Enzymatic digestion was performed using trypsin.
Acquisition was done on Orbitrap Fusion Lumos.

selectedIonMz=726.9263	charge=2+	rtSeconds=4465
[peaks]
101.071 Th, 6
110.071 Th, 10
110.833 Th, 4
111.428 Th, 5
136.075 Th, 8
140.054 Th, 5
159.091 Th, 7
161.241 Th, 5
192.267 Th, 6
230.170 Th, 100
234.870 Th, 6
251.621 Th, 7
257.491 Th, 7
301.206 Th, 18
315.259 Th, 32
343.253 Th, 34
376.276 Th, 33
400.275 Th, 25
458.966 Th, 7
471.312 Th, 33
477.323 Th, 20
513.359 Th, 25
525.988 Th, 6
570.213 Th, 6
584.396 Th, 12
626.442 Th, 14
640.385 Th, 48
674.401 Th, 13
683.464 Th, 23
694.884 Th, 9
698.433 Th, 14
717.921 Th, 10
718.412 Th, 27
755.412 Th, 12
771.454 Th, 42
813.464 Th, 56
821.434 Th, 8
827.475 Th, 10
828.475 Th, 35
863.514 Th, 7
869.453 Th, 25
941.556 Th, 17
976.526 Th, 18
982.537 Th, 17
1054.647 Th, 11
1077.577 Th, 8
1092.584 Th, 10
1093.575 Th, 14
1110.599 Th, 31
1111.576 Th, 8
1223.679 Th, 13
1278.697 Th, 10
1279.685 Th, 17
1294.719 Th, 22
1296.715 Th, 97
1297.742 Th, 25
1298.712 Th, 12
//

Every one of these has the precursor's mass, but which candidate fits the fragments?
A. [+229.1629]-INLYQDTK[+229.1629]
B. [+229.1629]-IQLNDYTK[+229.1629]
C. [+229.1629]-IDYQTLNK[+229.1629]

B fits best. How many b and y ions does each candidate match? 6 for A, 14 for B and 4 for C.

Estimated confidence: almost certain
Identified fragments:
mz,ion
230.17,intact tag
813.46,b5
640.39,y3
343.25,b1
376.28,y1
471.31,b2
315.26,a1
1110.60,y7
718.41,prec-17^2+
869.45,y5
477.32,y2
976.53,b6
982.54,y6
1093.58,y7-17
698.43,b4
755.41,y4
584.40,b3
1092.58,y7-18
717.92,prec-18^2+
136.08,Imm-Y
1077.58,b7
101.07,Imm-Q